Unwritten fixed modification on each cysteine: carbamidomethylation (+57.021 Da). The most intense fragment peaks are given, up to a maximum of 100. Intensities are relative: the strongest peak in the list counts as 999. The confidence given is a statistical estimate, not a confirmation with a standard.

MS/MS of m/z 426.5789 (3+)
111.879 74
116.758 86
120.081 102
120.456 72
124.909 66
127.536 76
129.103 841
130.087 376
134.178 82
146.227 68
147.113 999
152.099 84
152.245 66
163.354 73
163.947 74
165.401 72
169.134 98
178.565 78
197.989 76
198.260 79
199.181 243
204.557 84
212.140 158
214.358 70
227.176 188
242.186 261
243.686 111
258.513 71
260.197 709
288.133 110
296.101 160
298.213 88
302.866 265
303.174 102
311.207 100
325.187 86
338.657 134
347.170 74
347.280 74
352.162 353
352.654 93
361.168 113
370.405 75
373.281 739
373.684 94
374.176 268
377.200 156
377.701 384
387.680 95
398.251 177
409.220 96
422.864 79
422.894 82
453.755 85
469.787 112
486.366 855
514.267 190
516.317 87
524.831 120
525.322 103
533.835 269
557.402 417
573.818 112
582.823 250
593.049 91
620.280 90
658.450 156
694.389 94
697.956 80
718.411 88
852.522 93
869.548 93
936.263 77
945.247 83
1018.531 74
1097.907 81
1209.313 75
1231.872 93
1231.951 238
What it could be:
  LKS(ph)PNTAILIK 99%
Molecular formula: C55H101N14O18P | Calculated monoisotopic mass: 1276.7156 Da | Backbone bonds with an ion: 9 of 10 | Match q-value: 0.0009 | Taxon: Homo sapiens | Observed mass: 1276.715 Da | Termini: one end was not made by the enzyme | Order taken from the database: P4-N5
Labelled peaks:
| m/z | ion |
|---|---|
| 129.103 | y1-H2O |
| 130.087 | y1-NH3 |
| 147.113 | y1 |
| 199.181 | IL-CO internal |
| 227.176 | IL internal |
| 242.186 | b2 |
| 243.686 | y4^2 |
| 260.197 | y2 |
| 296.101 | KS(ph) internal |
| 298.213 | AIL internal |
| 311.207 | b3-H3PO4 |
| 352.162 | b6-H2O^2 |
| 352.654 | b6-NH3^2 |
| 361.168 | b6^2 |
| 373.281 | y3 |
| 387.680 | b7-H2O^2 |
| 469.787 | y9-H3PO4^2 |
| 486.366 | y4 |
| 533.835 | y10-H3PO4^2 |
| 557.402 | y5 |
| 573.818 | y10-H2O^2 |
| 582.823 | y10^2 |
| 620.280 | b5 |
| 658.450 | y6 |
| 694.389 | b7-H3PO4 |
| 852.522 | y8-NH3 |
| 869.548 | y8 |
| 1018.531 | b9 |

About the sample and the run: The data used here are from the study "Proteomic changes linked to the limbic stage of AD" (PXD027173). The biological source of the sample is Homo sapiens. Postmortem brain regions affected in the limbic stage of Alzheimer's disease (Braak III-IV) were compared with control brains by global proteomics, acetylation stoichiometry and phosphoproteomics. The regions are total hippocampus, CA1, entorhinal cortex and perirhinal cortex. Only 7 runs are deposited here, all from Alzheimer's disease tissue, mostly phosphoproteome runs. Sample details: material: brain tissue, entorhinal cortex; clinical group: Alzheimer's disease (Braak stage III-IV); extract: Fe(III)-IMAC phosphopeptide enrichment. Proteins were subjected to digestion with trypsin. These are HCD spectra acquired on Q Exactive HF.